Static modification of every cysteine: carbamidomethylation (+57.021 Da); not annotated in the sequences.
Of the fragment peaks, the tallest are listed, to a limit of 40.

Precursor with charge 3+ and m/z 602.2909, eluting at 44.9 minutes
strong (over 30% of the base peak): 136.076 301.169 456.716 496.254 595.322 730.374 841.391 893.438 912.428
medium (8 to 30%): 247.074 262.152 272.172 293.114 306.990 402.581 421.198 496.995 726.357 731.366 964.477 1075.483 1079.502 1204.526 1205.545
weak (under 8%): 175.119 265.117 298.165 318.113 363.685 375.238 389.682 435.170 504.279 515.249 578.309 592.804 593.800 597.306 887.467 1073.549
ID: HSGTLVMDAYEPEISR - secure
Monoisotopic mass: 1803.8461 Da | Error: +2.6 ppm | Matched intensity: 84% | Bond coverage: 11 of 15 | From protein: Signal peptidase complex subunit 2 (SPCS2, Q15005) | Observed mass: 1803.851 Da | Order taken from the database: H1-L5
Peaks accounted for:
175.119 → y1
262.152 → y2
375.238 → y3
504.279 → y4
301.169 → y5 2+
730.374 → y6
893.438 → y7
964.477 → y8
1079.502 → y9
496.254 → b5
595.322 → b6
298.165 → b6 2+
726.357 → b7
363.685 → b7 2+
841.391 → b8
421.198 → b8 2+
912.428 → b9
456.716 → b9 2+
1075.483 → b10
1204.526 → b11
247.074 → internal-MD
265.117 → internal-YE-CO
293.114 → internal-YE
318.113 → internal-MDA
136.076 → imm Y

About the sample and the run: The sample was obtained from Homo sapiens. Frag. method: HCD.